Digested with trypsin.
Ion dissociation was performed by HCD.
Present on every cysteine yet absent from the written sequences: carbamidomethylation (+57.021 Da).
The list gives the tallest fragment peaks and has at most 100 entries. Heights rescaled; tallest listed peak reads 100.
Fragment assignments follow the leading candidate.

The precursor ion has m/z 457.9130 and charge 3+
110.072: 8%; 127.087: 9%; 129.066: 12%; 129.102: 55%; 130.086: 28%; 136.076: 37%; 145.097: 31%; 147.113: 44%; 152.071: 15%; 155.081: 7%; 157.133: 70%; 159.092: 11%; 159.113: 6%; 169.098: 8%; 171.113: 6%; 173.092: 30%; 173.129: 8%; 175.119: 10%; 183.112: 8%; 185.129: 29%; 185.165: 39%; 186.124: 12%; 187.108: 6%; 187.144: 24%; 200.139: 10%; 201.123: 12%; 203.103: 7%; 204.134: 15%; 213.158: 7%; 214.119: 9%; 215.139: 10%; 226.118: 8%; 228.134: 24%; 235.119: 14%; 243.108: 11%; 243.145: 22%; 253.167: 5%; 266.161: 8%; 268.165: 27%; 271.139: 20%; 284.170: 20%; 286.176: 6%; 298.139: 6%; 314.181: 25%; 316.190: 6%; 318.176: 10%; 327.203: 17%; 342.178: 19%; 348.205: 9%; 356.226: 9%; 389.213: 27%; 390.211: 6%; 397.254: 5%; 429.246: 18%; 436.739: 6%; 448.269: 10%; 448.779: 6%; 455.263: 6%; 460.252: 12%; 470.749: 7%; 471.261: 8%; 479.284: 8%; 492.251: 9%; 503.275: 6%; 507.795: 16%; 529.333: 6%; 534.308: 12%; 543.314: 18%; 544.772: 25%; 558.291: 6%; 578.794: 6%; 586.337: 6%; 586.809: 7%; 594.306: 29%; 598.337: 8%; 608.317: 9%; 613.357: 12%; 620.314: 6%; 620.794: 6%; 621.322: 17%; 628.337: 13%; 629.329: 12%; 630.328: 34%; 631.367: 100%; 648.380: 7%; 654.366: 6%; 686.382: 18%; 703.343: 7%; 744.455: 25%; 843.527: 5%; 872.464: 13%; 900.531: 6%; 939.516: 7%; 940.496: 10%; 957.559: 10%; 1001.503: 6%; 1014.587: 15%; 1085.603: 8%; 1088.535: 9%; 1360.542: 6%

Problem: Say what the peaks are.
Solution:
147.113 y1
204.134 y2
429.246 y4
558.291 y5
686.382 y6
872.464 y7
436.739 y7²⁺
1001.503 y8
1088.535 y9
544.772 y9²⁺
594.306 y10²⁺
185.129 b2
129.102 y1-H2O
130.086 y1-NH3
186.124 y2-H2O
187.108 y2-NH3
314.181 y3-H2O
492.251 y8-H2O²⁺
157.133 a2
159.092 imm. W

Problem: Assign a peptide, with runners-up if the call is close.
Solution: ALVSEWKEPQGK [confident, 99%]

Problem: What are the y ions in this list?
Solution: y1, y2, y4, y5, y6, y7, y8, y9 and y10.